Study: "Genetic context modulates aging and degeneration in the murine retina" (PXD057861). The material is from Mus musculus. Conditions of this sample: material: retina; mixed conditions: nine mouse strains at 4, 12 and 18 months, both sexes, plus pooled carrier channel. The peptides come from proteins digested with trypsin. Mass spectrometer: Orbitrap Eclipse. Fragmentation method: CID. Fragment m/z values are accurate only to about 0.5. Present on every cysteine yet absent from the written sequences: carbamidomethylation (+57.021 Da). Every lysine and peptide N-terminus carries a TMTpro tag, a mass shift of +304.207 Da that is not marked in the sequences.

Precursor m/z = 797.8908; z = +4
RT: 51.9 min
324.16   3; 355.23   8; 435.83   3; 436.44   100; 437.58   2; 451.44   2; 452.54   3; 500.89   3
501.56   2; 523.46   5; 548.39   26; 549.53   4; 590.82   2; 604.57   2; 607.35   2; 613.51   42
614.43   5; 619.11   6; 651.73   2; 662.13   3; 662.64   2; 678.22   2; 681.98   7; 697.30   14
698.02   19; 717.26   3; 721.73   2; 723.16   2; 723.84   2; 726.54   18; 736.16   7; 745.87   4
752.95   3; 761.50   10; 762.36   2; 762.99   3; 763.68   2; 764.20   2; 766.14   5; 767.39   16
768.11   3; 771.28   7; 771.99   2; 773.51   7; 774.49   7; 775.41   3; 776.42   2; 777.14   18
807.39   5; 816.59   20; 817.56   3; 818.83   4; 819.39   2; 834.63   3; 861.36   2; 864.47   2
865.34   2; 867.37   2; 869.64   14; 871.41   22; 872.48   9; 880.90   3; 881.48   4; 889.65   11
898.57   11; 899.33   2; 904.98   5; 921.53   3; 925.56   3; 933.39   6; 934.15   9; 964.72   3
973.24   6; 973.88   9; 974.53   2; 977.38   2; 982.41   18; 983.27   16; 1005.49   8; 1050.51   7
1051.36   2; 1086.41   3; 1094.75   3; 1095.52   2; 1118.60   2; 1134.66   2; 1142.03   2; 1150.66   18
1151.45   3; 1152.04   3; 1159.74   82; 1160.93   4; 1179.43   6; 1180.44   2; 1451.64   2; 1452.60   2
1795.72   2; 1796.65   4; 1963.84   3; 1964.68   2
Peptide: SSQEAGGEEGSGATDQPAPQEPPEPK
P(correct): 99%
Other candidates: none in contention
PTMs: only the fixed ones
Chemical formula: C121[13C]14H212N32[15N]4O52
Monoisotopic mass: 3187.5402 Da
Error: -1.9 ppm
Share of listed intensity explained: 64%
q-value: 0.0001
Order not fixed by the main ion series: S1-Q3, E4-A5, G10-G12, P17-A18, P19-Q20, P23-E24, P25-K26
Fragment annotation: y5 2+ (436.44); y6 2+ (500.89); y2 (548.39); y2 isotope (549.53); b3 (607.35); y8 2+ (613.51); y10 2+ (697.30); b13 2+ (726.54); y11 2+ (761.50); y4 (774.49); y4 isotope (775.41); b14 2+ (777.14); b5 (807.39); b6 (864.47); y13 2+ (869.64); y5 (871.41); y5 isotope (872.48); b16-H2O 2+ (889.65); b16 2+ (898.57); y14 2+ (904.98); b7 (921.53); b18-H2O 2+ or b18-NH3 2+ (973.88); b18 2+ (982.41); y17 2+ (1005.49); b8 (1050.51); b8 isotope (1051.36); b21-H2O 2+ (1150.66); b21 2+ (1159.74); b9 (1179.43); b9 isotope (1180.44); b13 (1451.64); b13 isotope (1452.60); b16 (1795.72); b18 (1963.84); b18 isotope (1964.68)